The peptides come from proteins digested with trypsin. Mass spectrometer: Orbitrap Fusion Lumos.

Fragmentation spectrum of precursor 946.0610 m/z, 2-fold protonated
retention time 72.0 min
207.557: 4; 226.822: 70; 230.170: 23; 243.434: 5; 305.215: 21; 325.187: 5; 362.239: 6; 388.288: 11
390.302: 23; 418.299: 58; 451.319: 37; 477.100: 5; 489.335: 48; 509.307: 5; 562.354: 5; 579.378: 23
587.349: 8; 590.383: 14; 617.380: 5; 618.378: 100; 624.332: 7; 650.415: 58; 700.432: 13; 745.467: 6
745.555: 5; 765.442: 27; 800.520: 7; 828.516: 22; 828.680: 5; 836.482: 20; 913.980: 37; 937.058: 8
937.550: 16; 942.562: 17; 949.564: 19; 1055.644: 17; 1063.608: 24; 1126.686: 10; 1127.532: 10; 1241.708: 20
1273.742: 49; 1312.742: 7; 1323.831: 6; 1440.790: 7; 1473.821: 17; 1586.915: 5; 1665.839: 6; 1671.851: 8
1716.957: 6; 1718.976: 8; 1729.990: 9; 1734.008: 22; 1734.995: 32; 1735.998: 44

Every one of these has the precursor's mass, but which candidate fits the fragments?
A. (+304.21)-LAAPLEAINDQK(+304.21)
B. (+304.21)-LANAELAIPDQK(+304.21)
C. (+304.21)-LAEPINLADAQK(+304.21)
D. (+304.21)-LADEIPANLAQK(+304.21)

Selected: C, (+304.21)-LAEPINLADAQK(+304.21). b and y ions matched in the spectrum: 7 for A, 7 for B, 19 for C and 9 for D.

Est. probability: 0.99
Peak identities: 618.38 = b3+, 650.42 = y3+, 418.30 = b1+, 1273.74 = y9+, 489.34 = b2+, 451.32 = y1+, 765.44 = y4+, 1063.61 = y7+, 579.38 = y2+, 390.30 = a1+, 828.52 = b5+, 305.22 = intact tag, 836.48 = y5+, 1241.71 = b9+, 949.56 = y6+, 942.56 = b6+, 1055.64 = b7+, 1473.82 = y11+, 937.55 = p-NH3++, 590.38 = a3+, 1126.69 = b8+, 937.06 = p-H2O++, 1312.74 = b10+, 624.33 = int(PINLAD), 800.52 = a5+, 1440.79 = b11+, 509.31 = int(PINLA), 325.19 = int(PIN), 562.35 = y2-NH3+